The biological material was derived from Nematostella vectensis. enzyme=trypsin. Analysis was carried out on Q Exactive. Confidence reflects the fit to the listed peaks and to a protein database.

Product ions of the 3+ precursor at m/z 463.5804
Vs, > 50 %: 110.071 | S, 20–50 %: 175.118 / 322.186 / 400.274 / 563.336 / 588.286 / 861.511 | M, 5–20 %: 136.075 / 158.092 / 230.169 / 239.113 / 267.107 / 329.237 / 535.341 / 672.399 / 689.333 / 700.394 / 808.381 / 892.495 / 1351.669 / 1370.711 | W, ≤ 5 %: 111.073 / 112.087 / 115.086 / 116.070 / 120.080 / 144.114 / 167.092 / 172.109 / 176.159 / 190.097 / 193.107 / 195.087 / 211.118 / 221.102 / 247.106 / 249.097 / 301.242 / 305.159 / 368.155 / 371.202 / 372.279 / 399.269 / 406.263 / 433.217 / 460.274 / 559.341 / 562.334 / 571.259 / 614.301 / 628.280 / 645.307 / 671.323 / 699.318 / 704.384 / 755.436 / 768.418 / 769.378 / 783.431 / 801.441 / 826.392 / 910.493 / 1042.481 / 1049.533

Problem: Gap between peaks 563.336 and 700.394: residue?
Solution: Gap 137.058: histidine (H), residue mass 137.059.

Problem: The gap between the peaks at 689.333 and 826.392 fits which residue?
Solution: The spacing comes out at 137.059. That corresponds to histidine (H), residue mass 137.059.

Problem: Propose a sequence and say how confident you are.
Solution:
1. [TMT6plex]-VAYHTHEFR (0.99)

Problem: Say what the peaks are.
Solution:
110.071	immonium H
111.073	immonium H M+1
112.087	immonium R-17
120.080	immonium F
136.075	immonium Y
158.092	y1-17
175.118	y1
211.118	HT-28 internal
221.102	HT-18 internal
230.169	cleaved tag
239.113	HT internal
249.097	HE-18 internal
267.107	HE internal
301.242	a1
305.159	y2-17
322.186	y2
329.237	b1
368.155	THE internal
372.279	a2
400.274	b2
433.217	y3-18
535.341	a3
563.336	b3
571.259	y4-17
588.286	y4
671.323	y5-18
672.399	a4
689.333	y5
700.394	b4
783.431	b5-18
801.441	b5
808.381	y6-18
826.392	y6
1042.481	y8-18
1049.533	b7-18